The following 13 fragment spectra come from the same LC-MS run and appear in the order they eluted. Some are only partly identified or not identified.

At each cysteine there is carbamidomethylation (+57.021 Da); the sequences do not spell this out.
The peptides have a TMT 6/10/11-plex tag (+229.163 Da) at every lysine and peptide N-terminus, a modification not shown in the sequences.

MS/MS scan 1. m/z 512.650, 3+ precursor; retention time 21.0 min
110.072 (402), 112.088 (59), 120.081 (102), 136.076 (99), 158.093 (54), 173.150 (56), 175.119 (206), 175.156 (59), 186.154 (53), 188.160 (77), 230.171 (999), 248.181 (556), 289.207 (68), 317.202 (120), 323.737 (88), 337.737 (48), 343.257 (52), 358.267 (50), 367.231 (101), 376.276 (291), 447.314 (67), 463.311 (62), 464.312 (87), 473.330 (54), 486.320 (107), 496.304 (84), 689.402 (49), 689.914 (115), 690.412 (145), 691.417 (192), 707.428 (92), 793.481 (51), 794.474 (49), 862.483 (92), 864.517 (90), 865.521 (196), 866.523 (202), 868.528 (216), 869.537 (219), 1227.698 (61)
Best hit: SKPISINYR, 60%; alternatively other, 40%
Labelled peaks: 112.09 [imm R-NH3], 136.08 [imm Y], 158.09 [y1-NH3], 175.12 [y1], 230.17 [intact tag], 289.21 [a1], 317.20 [b1], 337.74 [b2++], 486.32 [b5++], 862.48 [y7]

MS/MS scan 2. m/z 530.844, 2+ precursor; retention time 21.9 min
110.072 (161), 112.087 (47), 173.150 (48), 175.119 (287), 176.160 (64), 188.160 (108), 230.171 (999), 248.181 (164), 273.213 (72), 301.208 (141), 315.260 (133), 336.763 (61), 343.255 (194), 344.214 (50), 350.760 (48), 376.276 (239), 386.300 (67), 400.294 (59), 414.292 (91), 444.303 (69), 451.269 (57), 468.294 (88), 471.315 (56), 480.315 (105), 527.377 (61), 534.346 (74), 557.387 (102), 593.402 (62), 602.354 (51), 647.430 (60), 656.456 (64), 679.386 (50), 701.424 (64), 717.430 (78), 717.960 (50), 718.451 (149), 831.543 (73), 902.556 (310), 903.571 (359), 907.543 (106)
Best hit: ITIVTQR at M+1, 85%; alternatively other, 15%
Protein's organism: Homo sapiens
Labelled peaks: 112.09 [imm R-NH3], 175.12 [y1], 230.17 [intact tag], 315.26 [a1], 343.26 [b1], 444.30 [b2], 557.39 [b3], 656.46 [b4], 717.43 [y6]

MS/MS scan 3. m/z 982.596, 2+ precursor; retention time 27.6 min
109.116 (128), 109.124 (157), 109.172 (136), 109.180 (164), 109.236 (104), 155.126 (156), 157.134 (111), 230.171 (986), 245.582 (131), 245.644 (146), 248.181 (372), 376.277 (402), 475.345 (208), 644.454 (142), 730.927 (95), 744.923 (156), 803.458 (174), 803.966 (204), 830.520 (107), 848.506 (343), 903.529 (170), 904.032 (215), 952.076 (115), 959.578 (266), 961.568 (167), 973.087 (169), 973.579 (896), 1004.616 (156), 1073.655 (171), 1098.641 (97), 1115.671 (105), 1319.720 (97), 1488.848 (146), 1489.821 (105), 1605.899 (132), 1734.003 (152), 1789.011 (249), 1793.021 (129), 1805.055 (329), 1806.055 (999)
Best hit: GKWERPFEVK at M+1, 99%
Protein's organism: Homo sapiens
Labelled peaks: 230.17 [intact tag], 376.28 [y1], 475.35 [y2], 644.45 [b2], 744.92 [b8++], 830.52 [b3], 848.51 [y5], 959.58 [b4], 973.09 [precursor-H2O++], 973.58 [precursor-NH3++], 1004.62 [y6], 1098.64 [b5-NH3], 1115.67 [b5], 1319.72 [y8], 1488.85 [b8]

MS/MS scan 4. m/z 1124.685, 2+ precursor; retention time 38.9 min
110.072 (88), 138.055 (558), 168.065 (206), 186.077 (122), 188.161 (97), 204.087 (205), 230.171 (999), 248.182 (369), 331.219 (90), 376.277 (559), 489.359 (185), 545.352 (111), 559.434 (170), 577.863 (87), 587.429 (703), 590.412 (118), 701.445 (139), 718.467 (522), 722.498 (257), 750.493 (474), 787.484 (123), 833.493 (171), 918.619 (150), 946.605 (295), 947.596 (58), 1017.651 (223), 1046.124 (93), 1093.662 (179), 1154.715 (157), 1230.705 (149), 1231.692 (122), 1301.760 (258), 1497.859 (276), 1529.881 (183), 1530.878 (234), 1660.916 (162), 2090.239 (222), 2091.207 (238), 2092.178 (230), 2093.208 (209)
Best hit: KYPVAHFIDQTLK at M+1, 99%
Protein's organism: Homo sapiens
Labelled peaks: 110.07 [imm H], 230.17 [intact tag], 376.28 [y1], 489.36 [y2], 559.43 [a1], 577.86 [b6++], 587.43 [b1], 590.41 [y3], 701.45 [y4-NH3], 718.47 [y4], 722.50 [a2], 750.49 [b2], 833.49 [y5], 918.62 [a4], 946.61 [b4], 1017.65 [b5], 1093.66 [y7], 1154.72 [b6], 1230.71 [y8], 1301.76 [b7], 1497.86 [y11], 1529.88 [b9], 1530.88 [b9 isotope], 1660.92 [y12]

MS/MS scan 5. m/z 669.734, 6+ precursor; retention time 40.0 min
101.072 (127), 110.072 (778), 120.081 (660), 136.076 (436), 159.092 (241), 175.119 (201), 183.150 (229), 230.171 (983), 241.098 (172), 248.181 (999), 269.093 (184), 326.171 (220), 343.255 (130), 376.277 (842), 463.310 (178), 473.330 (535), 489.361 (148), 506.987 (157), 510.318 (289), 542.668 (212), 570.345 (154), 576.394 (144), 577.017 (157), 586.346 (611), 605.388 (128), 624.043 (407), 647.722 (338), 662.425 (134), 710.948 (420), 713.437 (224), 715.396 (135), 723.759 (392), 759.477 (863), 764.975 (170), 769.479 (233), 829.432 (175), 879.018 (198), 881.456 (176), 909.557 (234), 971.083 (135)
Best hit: SKPSKPSEPMLALDPIDPPGKPVPLNITR at M+2, 90%
Protein's organism: Homo sapiens
Labelled peaks: 175.12 [y1], 230.17 [intact tag], 326.17 [int(LDP)], 510.32 [b8+++], 542.67 [b9+++], 586.35 [b10+++], 624.04 [b11+++], 647.72 [b12+++], 662.43 [y10++], 710.95 [y11++], 713.44 [y6], 723.76 [b14+++], 759.48 [y12++], 764.98 [b8++], 879.02 [b10++], 909.56 [y8], 971.08 [b12++]

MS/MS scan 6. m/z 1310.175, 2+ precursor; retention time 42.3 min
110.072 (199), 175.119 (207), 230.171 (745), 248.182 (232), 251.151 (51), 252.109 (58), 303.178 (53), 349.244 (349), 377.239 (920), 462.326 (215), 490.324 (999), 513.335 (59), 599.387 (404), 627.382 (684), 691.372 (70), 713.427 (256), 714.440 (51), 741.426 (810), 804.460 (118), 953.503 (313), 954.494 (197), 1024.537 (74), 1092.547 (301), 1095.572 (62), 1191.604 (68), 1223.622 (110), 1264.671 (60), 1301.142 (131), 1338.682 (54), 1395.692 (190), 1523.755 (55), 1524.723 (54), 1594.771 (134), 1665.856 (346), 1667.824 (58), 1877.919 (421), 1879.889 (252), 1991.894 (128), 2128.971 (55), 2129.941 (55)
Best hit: FLHNPDAAQGFVGCALSSTIQR at M+1, 99%
Protein's organism: Homo sapiens
Labelled peaks: 110.07 [imm H], 175.12 [y1], 230.17 [intact tag], 251.15 [int(LH)], 252.11 [int(HN)], 303.18 [y2], 349.24 [a1], 377.24 [b1], 462.33 [a2], 490.32 [b2], 599.39 [a3], 627.38 [b3], 691.37 [y6], 713.43 [a4], 741.43 [b4], 804.46 [y7], 953.50 [b6], 1024.54 [b7], 1092.55 [y10], 1095.57 [b8], 1191.60 [y11], 1223.62 [b9], 1301.14 [precursor-NH3++], 1338.68 [y12], 1395.69 [y13], 1523.76 [y14], 1594.77 [y15], 1665.86 [y16], 1877.92 [y18]

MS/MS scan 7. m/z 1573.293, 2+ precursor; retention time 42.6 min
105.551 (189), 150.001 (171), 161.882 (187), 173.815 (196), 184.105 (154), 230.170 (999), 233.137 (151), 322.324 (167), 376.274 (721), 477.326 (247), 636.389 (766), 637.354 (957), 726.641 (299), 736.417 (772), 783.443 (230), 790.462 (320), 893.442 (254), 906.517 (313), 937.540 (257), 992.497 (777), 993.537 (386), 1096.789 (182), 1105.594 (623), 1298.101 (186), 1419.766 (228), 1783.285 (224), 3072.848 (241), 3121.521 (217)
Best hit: TGPCFTVISNQMCQGQLSGIVCTK at M+1, 85%; alternatively other, 15%
Protein's organism: Homo sapiens
Labelled peaks: 230.17 [intact tag], 376.27 [y1], 477.33 [y2], 637.35 [y3], 736.42 [y4], 893.44 [b6], 906.52 [y6], 992.50 [b7], 1105.59 [b8], 1419.77 [y11]

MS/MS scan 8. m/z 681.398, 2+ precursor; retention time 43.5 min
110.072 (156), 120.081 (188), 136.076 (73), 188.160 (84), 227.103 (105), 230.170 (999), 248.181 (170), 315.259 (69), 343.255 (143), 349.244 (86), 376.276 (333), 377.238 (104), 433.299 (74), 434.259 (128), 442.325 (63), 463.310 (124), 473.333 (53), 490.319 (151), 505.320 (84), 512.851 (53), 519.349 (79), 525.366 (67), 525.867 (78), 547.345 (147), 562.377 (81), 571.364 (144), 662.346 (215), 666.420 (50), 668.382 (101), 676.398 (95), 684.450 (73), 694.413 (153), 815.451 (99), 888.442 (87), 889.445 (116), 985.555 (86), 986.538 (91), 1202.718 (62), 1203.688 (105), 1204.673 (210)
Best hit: FGLFYEK, 99%
Protein's organism: Homo sapiens
Specificity: one end was not made by the enzyme
Labelled peaks: 120.08 [imm F], 136.08 [imm Y], 230.17 [intact tag], 349.24 [a1], 376.28 [y1], 377.24 [b1], 434.26 [b2], 505.32 [y2], 519.35 [a3], 547.35 [b3], 666.42 [a4], 668.38 [y3], 676.40 [b4-H2O], 694.41 [b4], 815.45 [y4], 985.56 [y6]

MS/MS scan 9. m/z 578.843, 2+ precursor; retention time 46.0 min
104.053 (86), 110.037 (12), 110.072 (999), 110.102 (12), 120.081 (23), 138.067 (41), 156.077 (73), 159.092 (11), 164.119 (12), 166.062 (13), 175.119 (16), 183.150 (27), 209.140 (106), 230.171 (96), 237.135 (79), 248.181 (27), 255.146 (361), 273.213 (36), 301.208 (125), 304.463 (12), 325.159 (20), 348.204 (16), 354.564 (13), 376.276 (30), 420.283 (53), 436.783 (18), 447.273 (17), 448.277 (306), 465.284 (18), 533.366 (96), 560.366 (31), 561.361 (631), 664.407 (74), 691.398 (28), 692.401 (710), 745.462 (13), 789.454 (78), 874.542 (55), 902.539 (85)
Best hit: AFLMPIHV, 99%
Protein's organism: Homo sapiens
Specificity: one end was not made by the enzyme
Labelled peaks: 104.05 [imm M], 110.07 [imm H], 120.08 [imm F], 230.17 [intact tag], 237.14 [y2-H2O], 255.15 [y2], 273.21 [a1], 301.21 [b1], 348.20 [int(PIH)], 420.28 [a2], 447.27 [y4-H2O], 448.28 [b2], 465.28 [y4], 533.37 [a3], 561.36 [b3], 664.41 [a4], 692.40 [b4], 789.45 [b5], 874.54 [a6], 902.54 [b6]

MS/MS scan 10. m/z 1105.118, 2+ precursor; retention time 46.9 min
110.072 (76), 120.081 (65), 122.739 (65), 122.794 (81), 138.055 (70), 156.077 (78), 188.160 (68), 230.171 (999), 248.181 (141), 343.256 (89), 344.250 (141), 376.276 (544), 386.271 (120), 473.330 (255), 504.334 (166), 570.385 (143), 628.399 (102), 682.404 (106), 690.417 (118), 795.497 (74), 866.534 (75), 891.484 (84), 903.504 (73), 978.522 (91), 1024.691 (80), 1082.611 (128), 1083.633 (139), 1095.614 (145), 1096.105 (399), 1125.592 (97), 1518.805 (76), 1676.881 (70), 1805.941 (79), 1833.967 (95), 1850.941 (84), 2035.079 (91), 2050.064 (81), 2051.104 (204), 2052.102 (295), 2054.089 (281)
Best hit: RLEALAAEFSSNWQK at M+1, 99%
Protein's organism: Homo sapiens
Labelled peaks: 120.08 [imm F], 230.17 [intact tag], 376.28 [y1], 386.27 [b1], 504.33 [y2], 628.40 [b3], 682.40 [b4-NH3], 690.42 [y3], 795.50 [b5-NH3], 866.53 [b6-NH3], 891.48 [y5], 978.52 [y6], 1083.63 [b8], 1095.61 [precursor-H2O++], 1096.11 [precursor-NH3++], 1125.59 [y7], 1518.81 [b12], 1805.94 [y14-NH3]

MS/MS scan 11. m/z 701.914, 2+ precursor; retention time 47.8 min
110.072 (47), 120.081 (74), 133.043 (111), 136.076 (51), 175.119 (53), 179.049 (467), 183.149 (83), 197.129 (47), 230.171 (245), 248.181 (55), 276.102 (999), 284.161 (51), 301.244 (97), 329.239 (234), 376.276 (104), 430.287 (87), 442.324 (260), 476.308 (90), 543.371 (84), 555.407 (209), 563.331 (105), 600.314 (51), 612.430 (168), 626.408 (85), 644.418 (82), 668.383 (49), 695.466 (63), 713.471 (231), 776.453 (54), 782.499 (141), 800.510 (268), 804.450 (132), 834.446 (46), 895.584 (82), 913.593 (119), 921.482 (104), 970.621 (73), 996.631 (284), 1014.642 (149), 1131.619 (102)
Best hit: VLLGTSLTIPC, 99%
Protein's organism: Homo sapiens
Specificity: one end was not made by the enzyme
Labelled peaks: 133.04 [imm C(cam)], 179.05 [y1], 230.17 [intact tag], 276.10 [y2], 301.24 [a1], 329.24 [b1], 442.32 [b2], 555.41 [b3], 612.43 [b4], 695.47 [b5-H2O], 713.47 [b5], 782.50 [b6-H2O], 800.51 [b6], 895.58 [b7-H2O], 913.59 [b7], 996.63 [b8-H2O], 1014.64 [b8]

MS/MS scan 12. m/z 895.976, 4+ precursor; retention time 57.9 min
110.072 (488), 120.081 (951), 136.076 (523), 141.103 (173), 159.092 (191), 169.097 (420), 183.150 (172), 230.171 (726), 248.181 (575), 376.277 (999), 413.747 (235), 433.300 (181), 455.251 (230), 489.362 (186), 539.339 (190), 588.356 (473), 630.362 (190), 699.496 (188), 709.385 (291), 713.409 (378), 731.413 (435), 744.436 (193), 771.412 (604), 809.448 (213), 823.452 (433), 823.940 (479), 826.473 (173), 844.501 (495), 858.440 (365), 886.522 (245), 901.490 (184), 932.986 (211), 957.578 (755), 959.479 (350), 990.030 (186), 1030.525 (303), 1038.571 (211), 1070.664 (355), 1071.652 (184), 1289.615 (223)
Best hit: TDIATLLIPAITTADAGFYLCVATSPAGTAQAR at M+1, 90%
Protein's organism: Homo sapiens
Labelled peaks: 120.08 [imm F], 136.08 [imm Y], 141.10 [int(PA-CO)], 169.10 [int(PA)], 230.17 [intact tag], 630.36 [b4], 713.41 [b5-H2O], 731.41 [b5], 771.41 [y8], 826.47 [b6-H2O], 844.50 [b6], 858.44 [y9], 957.58 [b7], 959.48 [y10], 1030.53 [y11], 1070.66 [b8], 1289.62 [y13]

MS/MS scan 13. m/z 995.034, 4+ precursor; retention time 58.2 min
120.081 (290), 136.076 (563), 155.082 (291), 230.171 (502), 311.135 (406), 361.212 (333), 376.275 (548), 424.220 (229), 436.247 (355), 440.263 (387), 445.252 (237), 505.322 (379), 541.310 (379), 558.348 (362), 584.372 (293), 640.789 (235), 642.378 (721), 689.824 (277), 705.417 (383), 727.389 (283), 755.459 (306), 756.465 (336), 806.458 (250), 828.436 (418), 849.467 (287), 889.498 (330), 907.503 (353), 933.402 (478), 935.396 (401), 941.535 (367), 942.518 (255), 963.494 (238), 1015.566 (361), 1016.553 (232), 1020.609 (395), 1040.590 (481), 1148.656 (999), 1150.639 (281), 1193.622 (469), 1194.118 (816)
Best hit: ATGVFTTLQPGSSIPPYNTEVTETTIVITWTPAPR at M+2, 85%; alternatively other, 15%
Protein's organism: Homo sapiens
Labelled peaks: 120.08 [imm F], 136.08 [imm Y], 155.08 [int(PG)], 230.17 [intact tag], 440.26 [y4], 541.31 [y5], 558.35 [b4], 705.42 [b5], 727.39 [y6], 806.46 [b6], 828.44 [y7], 889.50 [b7-H2O], 907.50 [b7], 941.54 [y8], 1020.61 [b8], 1040.59 [y9], 1148.66 [b9], 1193.62 [y21++], 1194.12 [y21++ isotope]

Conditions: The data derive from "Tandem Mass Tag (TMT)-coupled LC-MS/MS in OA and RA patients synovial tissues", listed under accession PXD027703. The sample was prepared from Homo sapiens. The sample: run type: fraction series; material: synovial tissue; mixed groups: rheumatoid arthritis pools and osteoarthritis pools; extract: high pH reversed-phase peptide fraction. Protease for the digest: trypsin. Mass spectrometer: Q Exactive. Fragmentation method: HCD.